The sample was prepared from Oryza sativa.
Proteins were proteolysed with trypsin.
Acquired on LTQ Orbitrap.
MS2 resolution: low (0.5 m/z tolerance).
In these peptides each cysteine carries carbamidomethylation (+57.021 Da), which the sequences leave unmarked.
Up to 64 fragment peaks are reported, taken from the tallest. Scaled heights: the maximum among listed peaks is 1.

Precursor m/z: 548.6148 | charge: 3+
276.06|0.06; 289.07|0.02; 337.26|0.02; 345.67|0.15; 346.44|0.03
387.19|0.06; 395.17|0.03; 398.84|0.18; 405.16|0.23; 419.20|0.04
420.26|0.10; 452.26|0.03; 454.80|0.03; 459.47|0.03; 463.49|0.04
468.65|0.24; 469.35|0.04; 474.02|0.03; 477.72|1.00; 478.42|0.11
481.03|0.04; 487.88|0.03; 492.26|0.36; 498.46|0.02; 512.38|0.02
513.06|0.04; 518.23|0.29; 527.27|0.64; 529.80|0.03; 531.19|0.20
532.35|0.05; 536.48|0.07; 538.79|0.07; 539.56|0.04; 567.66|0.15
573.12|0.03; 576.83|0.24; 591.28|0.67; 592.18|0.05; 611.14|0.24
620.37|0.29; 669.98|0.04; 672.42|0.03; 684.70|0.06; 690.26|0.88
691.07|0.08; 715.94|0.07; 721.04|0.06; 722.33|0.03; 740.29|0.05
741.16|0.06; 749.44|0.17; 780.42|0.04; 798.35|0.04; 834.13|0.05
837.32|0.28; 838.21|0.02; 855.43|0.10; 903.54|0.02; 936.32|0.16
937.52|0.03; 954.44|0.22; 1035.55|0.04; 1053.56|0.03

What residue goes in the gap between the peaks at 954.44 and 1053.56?
Measured gap 99.12 versus residue mass 99.07: a match to valine (V).

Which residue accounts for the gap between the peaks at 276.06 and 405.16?
For a gap of 129.10, the match is glutamate (E), with residue mass 129.04.

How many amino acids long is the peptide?
It has 16 residues.

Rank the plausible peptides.
ETRPADAGGVVVSEEK
Confidence: 99%
Alternatives: none in contention

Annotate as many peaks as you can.
276.06  y2
345.67  y6^2
395.17  y7^2
405.16  y3
452.26  y9^2
468.65  b10-18^2
477.72  b10^2
487.88  y10^2
492.26  y4
518.23  b11-18^2
527.27  b11^2
576.83  b12^2
591.28  y5
592.18  y5 iso1
620.37  b13^2 or y13-18^2
672.42  y6-18
690.26  y6
691.07  y6 iso1
749.44  b15^2
798.35  b8
837.32  b9-18
838.21  b9-18 iso1
855.43  b9
903.54  y9
954.44  b10
1035.55  b11-18
1053.56  b11

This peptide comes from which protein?
H15 domain-containing protein (OsJ_19789, B9FJ18), residues 517 to 532 (not unique: other genes encoding it, 4).

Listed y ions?
y2, y3, y4, y5, y6, y7, y9 and y10.